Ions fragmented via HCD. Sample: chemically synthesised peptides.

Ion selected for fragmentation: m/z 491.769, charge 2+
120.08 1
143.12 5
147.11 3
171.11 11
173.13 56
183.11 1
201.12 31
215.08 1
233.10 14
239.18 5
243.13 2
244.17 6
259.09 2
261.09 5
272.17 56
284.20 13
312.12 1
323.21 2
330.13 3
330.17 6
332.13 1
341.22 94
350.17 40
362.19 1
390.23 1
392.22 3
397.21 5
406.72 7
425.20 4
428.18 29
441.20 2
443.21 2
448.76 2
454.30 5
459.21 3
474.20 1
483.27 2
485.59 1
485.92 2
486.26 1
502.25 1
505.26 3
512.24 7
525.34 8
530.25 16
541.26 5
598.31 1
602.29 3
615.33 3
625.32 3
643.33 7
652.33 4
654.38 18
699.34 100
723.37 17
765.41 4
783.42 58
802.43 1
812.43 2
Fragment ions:
* 272.17 = y(2)
* 602.29 = y(5)
* 699.34 = y(6)
* 350.17 = y(6)²⁺
* 812.43 = y(7)
* 406.72 = y(7)²⁺
* 171.11 = b(2)
* 284.20 = b(3)
* 143.12 = a(2)
* 428.18 = internal PSQD
Possible sequences:
1. GLIPSQDPR, good
PTMs: none; Monoisotopic mass: 981.5243 Da; Observed mass: 981.523 Da
Further peaks fit a co-eluting peptide: SLEEAIPPK, charge 2, m/z 492.27; its peaks: y(1) 147.11, b(2) 201.12, y(2) 244.17, b(3) 330.17, y(3) 341.22, y(4) 454.30, b(4) 459.21, y(5) 525.34, b(5) 530.25, b(6) 643.33, y(6) 654.38, y(7) 783.42